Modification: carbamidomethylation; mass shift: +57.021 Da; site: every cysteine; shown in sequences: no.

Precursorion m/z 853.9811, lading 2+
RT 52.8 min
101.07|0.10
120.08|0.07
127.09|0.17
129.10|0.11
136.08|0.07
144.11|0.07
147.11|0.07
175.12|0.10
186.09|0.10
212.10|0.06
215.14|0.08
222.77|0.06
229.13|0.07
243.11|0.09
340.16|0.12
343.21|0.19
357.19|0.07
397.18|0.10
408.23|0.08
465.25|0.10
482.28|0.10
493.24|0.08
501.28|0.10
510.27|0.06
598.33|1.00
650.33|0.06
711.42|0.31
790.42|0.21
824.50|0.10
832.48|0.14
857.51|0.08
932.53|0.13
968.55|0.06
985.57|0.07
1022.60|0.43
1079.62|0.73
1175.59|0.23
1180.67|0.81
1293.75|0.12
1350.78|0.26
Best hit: [+43.0058]-KGQGLTGPTLLPGTPAR
Confidence: very high
Modifications: carbamylation on the N-terminus
Theoretical neutral mass: 1705.9475 Da
Mass error: +0.1 ppm
Bonds covered: 12 of 16
From protein: Peroxisomal bifunctional enzyme (EHHADH, Q08426)
Location: 535-551
Protein's organism: Homo sapiens
Precursor neutral mass: 1705.948 Da
Residues the ladder does not order: K1-G2, P8-T9, G13-T14, P15-A16
Assigned peaks:
m/z 175.12: y1 +R
m/z 343.21: y3 +PA
m/z 501.28: y5 +GT
m/z 598.33: y6 +P
m/z 711.42: y7 +L
m/z 824.50: y8 +L
m/z 1022.60: y10 +PT
m/z 1079.62: y11 +G
m/z 1180.67: y12 +T
m/z 1293.75: y13 +L
m/z 1350.78: y14 +G
m/z 229.13: b2 +[+43.0058]-KG
m/z 357.19: b3 +Q
m/z 212.10: b2-NH3
m/z 340.16: b3-NH3
m/z 397.18: b4-NH3
m/z 510.27: b5-NH3
m/z 144.11: a1
m/z 186.09: internal GQ
m/z 215.14: internal LT
m/z 243.11: internal GQG
m/z 101.07: imm(Q)

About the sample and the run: Sample source (organism): Homo sapiens. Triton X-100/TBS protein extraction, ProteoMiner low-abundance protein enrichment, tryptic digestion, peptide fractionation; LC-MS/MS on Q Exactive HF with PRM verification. Conditions of this sample: material: liver tissue; method: LC-MS/MS, Q Exactive HF. Digestion: trypsin. Spectra were acquired by HCD fragmentation.